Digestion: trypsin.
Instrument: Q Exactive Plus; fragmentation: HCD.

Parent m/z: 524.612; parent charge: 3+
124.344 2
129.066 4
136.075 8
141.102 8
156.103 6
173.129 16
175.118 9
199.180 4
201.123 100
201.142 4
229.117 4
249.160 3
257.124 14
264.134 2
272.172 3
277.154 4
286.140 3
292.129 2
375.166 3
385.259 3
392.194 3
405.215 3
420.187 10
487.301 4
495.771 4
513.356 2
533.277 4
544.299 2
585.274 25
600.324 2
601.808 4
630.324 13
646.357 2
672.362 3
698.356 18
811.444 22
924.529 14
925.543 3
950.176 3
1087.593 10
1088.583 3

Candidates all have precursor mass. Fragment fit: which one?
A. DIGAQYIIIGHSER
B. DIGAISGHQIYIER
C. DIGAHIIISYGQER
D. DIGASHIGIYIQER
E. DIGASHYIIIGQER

A, peptide DIGAQYIIIGHSER. Matched b and y ions stand at 10 for A, 4 for B, 4 for C, 4 for D and 4 for E.

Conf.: 99%
Marked peaks:
201.12 → a2
585.27 → y5
811.44 → y7
698.36 → y6
257.12 → internal GAQ
924.53 → y8
420.19 → internal GAQY
1087.59 → y9
175.12 → y1
136.08 → imm(Y)
129.07 → internal GA
229.12 → b2
277.15 → internal YI
249.16 → internal YI-CO
672.36 → y12++
405.22 → internal QYI
286.14 → b3
544.30 → y9++
264.13 → internal QY-CO
292.13 → internal QY